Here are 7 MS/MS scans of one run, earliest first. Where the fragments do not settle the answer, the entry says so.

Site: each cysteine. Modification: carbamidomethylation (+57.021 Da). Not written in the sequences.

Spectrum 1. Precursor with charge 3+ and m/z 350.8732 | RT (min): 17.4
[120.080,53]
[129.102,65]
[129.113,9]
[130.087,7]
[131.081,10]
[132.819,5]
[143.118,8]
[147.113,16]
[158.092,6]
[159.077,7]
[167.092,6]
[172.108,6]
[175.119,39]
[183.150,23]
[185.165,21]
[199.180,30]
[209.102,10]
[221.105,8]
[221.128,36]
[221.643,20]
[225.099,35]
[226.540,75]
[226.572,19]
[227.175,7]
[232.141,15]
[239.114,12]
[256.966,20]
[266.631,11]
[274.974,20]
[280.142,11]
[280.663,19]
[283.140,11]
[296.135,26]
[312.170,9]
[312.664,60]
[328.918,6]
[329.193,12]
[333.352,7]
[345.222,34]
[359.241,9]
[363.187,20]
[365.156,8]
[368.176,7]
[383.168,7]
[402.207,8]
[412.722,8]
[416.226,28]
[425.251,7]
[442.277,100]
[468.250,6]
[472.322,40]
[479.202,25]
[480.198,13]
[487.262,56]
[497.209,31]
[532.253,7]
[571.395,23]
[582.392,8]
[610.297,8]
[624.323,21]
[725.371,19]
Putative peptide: LLVTHASPGR
Posterior probability: 99%
Theoretical neutral mass: 1049.5982 Da | Matched intensity: 29%
Annotation:
[120.080,53] = none
[129.102,65] = none
[129.113,9] = imm(R)
[130.087,7] = none
[131.081,10] = none
[132.819,5] = none
[143.118,8] = none
[147.113,16] = none
[158.092,6] = y1-NH3
[159.077,7] = none
[167.092,6] = none
[172.108,6] = none
[175.119,39] = y1
[183.150,23] = none
[185.165,21] = none
[199.180,30] = a2
[209.102,10] = none
[221.105,8] = none
[221.128,36] = none
[221.643,20] = none
[225.099,35] = none
[226.540,75] = none
[226.572,19] = none
[227.175,7] = b2
[232.141,15] = y2
[239.114,12] = none
[256.966,20] = none
[266.631,11] = none
[274.974,20] = none
[280.142,11] = none
[280.663,19] = none
[283.140,11] = none
[296.135,26] = HAS internal
[312.170,9] = y3-NH3
[312.664,60] = y6++
[328.918,6] = none
[329.193,12] = y3
[333.352,7] = none
[345.222,34] = none
[359.241,9] = none
[363.187,20] = y7++
[365.156,8] = none
[368.176,7] = none
[383.168,7] = none
[402.207,8] = none
[412.722,8] = y8++
[416.226,28] = y4
[425.251,7] = none
[442.277,100] = none
[468.250,6] = none
[472.322,40] = none
[479.202,25] = none
[480.198,13] = none
[487.262,56] = y5
[497.209,31] = none
[532.253,7] = none
[571.395,23] = none
[582.392,8] = none
[610.297,8] = none
[624.323,21] = y6
[725.371,19] = y7

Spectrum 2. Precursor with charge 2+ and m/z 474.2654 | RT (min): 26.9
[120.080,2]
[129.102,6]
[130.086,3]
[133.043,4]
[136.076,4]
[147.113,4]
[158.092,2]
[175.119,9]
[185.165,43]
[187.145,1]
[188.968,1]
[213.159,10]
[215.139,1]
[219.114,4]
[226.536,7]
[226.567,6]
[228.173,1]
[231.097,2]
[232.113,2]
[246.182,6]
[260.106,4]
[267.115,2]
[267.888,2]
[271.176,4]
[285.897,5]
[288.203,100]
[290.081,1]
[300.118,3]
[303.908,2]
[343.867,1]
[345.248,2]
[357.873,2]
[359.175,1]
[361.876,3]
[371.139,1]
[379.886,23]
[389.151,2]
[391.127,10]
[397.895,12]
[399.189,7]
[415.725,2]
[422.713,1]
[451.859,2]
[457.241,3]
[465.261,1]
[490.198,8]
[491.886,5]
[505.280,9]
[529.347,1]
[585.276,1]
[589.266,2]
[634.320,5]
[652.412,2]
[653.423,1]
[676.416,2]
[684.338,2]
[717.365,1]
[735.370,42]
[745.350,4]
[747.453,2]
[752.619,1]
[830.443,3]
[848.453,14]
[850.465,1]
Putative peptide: VLTECVVK
Posterior probability: 99%
Theoretical neutral mass: 946.5158 Da | Matched intensity: 43% | Protein: Pyruvate decarboxylase (FOMPIDRAFT_1025354, S8DTF3) | Position in protein: 171-178
Annotation:
[120.080,2] = none
[129.102,6] = y1-H2O
[130.086,3] = y1-NH3
[133.043,4] = imm(C(cam))
[136.076,4] = none
[147.113,4] = y1
[158.092,2] = none
[175.119,9] = none
[185.165,43] = a2
[187.145,1] = none
[188.968,1] = none
[213.159,10] = b2
[215.139,1] = none
[219.114,4] = none
[226.536,7] = none
[226.567,6] = none
[228.173,1] = none
[231.097,2] = none
[232.113,2] = none
[246.182,6] = y2
[260.106,4] = none
[267.115,2] = none
[267.888,2] = none
[271.176,4] = none
[285.897,5] = none
[288.203,100] = none
[290.081,1] = none
[300.118,3] = none
[303.908,2] = none
[343.867,1] = none
[345.248,2] = y3
[357.873,2] = none
[359.175,1] = CVV internal
[361.876,3] = none
[371.139,1] = ECV-H2O internal
[379.886,23] = none
[389.151,2] = ECV internal
[391.127,10] = TEC internal
[397.895,12] = none
[399.189,7] = none
[415.725,2] = y7-H2O++
[422.713,1] = none
[451.859,2] = none
[457.241,3] = none
[465.261,1] = parent-H2O++
[490.198,8] = TECV internal
[491.886,5] = none
[505.280,9] = y4
[529.347,1] = none
[585.276,1] = b5-H2O
[589.266,2] = none
[634.320,5] = y5
[652.412,2] = none
[653.423,1] = none
[676.416,2] = none
[684.338,2] = b6-H2O
[717.365,1] = y6-H2O
[735.370,42] = y6
[745.350,4] = none
[747.453,2] = none
[752.619,1] = none
[830.443,3] = y7-H2O
[848.453,14] = y7
[850.465,1] = none

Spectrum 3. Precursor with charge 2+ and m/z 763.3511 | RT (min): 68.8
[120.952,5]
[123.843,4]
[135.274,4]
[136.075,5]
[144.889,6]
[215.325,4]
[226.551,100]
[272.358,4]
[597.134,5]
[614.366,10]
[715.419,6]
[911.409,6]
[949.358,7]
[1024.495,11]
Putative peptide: VTDADINAFMDASR
Posterior probability: 60%
Annotation:
[120.952,5] = none
[123.843,4] = none
[135.274,4] = none
[136.075,5] = none
[144.889,6] = none
[215.325,4] = none
[226.551,100] = none
[272.358,4] = none
[597.134,5] = none
[614.366,10] = none
[715.419,6] = none
[911.409,6] = y8
[949.358,7] = none
[1024.495,11] = y9

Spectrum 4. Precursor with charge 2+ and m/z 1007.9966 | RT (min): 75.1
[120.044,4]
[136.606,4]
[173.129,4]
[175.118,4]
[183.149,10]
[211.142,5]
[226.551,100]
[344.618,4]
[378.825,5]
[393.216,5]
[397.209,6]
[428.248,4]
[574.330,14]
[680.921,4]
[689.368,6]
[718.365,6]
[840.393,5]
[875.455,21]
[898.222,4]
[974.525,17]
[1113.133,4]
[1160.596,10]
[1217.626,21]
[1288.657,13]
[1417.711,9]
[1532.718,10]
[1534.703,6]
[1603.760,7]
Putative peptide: NSPLADEAGWVSVDQGTLR
Posterior probability: 99%
Theoretical neutral mass: 2013.9756 Da | Matched intensity: 49% | Protein: Sulfide:quinone oxidoreductase, mitochondrial (FOMPIDRAFT_148205, S8ESX1) | Position in protein: 303-321
Annotation:
[120.044,4] = none
[136.606,4] = none
[173.129,4] = none
[175.118,4] = y1
[183.149,10] = PL-CO internal
[211.142,5] = PL internal
[226.551,100] = none
[344.618,4] = none
[378.825,5] = none
[393.216,5] = none
[397.209,6] = PLAD internal
[428.248,4] = none
[574.330,14] = y5
[680.921,4] = none
[689.368,6] = y6
[718.365,6] = none
[840.393,5] = none
[875.455,21] = y8
[898.222,4] = none
[974.525,17] = y9
[1113.133,4] = none
[1160.596,10] = y10
[1217.626,21] = y11
[1288.657,13] = y12
[1417.711,9] = y13
[1532.718,10] = y14
[1534.703,6] = none
[1603.760,7] = y15

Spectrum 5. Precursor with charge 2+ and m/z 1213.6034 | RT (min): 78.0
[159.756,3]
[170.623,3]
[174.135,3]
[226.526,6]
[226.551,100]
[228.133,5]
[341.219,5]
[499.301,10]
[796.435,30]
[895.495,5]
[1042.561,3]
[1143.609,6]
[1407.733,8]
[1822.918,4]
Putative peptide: LNLYTNGNETYTFVPAEPVGAR
Posterior probability: 90%
Theoretical neutral mass: 2425.1914 Da | Matched intensity: 38%
Annotation:
[159.756,3] = none
[170.623,3] = none
[174.135,3] = none
[226.526,6] = none
[226.551,100] = none
[228.133,5] = b2
[341.219,5] = b3
[499.301,10] = y5
[796.435,30] = y8
[895.495,5] = y9
[1042.561,3] = y10
[1143.609,6] = y11
[1407.733,8] = y13
[1822.918,4] = none

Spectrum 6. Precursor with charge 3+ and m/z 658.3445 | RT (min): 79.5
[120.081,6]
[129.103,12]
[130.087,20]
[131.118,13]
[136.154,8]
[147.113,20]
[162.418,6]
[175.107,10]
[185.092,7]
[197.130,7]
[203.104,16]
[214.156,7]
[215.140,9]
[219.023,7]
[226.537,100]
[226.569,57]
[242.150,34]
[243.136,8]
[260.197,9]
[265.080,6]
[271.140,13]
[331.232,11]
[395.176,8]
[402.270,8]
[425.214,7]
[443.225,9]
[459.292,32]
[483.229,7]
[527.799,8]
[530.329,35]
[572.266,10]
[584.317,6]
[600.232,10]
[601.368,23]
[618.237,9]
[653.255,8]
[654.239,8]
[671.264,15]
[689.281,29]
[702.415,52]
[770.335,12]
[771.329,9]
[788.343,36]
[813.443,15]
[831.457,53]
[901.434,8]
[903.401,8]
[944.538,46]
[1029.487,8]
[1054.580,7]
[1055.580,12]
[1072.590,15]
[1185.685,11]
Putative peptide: TTDDGQAVIQLETAAGAAIK
Posterior probability: 99%
Theoretical neutral mass: 1972.0113 Da | Matched intensity: 68%
Annotation:
[120.081,6] = none
[129.103,12] = y1-H2O
[130.087,20] = y1-NH3
[131.118,13] = none
[136.154,8] = none
[147.113,20] = y1
[162.418,6] = none
[175.107,10] = a2
[185.092,7] = b2-H2O
[197.130,7] = none
[203.104,16] = b2
[214.156,7] = IQ-CO internal
[215.140,9] = LE-CO internal
[219.023,7] = none
[226.537,100] = none
[226.569,57] = none
[242.150,34] = IQ internal
[243.136,8] = LE internal
[260.197,9] = y2
[265.080,6] = none
[271.140,13] = AAGA internal
[331.232,11] = y3
[395.176,8] = none
[402.270,8] = y4
[425.214,7] = none
[443.225,9] = none
[459.292,32] = y5
[483.229,7] = none
[527.799,8] = y11-H2O++
[530.329,35] = y6
[572.266,10] = none
[584.317,6] = none
[600.232,10] = b6-H2O
[601.368,23] = y7
[618.237,9] = b6
[653.255,8] = none
[654.239,8] = none
[671.264,15] = b7-H2O
[689.281,29] = b7
[702.415,52] = y8
[770.335,12] = b8-H2O
[771.329,9] = none
[788.343,36] = b8
[813.443,15] = y9-H2O
[831.457,53] = y9
[901.434,8] = b9
[903.401,8] = none
[944.538,46] = y10
[1029.487,8] = b10
[1054.580,7] = y11-H2O
[1055.580,12] = y11-NH3
[1072.590,15] = y11
[1185.685,11] = y12

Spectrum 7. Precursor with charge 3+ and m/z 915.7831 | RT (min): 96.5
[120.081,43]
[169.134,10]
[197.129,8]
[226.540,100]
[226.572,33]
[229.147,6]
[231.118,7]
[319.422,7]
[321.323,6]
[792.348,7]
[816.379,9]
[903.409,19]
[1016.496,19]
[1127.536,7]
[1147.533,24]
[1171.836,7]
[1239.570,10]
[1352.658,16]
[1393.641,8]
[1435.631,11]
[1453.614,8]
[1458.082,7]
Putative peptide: VPVENTLGEEGGGIFVMLSNFNHER
Posterior probability: 90%
Theoretical neutral mass: 2744.3228 Da | Matched intensity: 46%
Annotation:
[120.081,43] = imm(F)
[169.134,10] = a2
[197.129,8] = b2
[226.540,100] = none
[226.572,33] = none
[229.147,6] = none
[231.118,7] = VM internal
[319.422,7] = none
[321.323,6] = none
[792.348,7] = none
[816.379,9] = y6
[903.409,19] = y7
[1016.496,19] = y8
[1127.536,7] = none
[1147.533,24] = y9
[1171.836,7] = none
[1239.570,10] = b13
[1352.658,16] = b14
[1393.641,8] = y11
[1435.631,11] = none
[1453.614,8] = none
[1458.082,7] = none

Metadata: This one is from Fomitopsis pinicola. The sample was digested using trypsin. Note that the instrument was Orbitrap Exploris 480.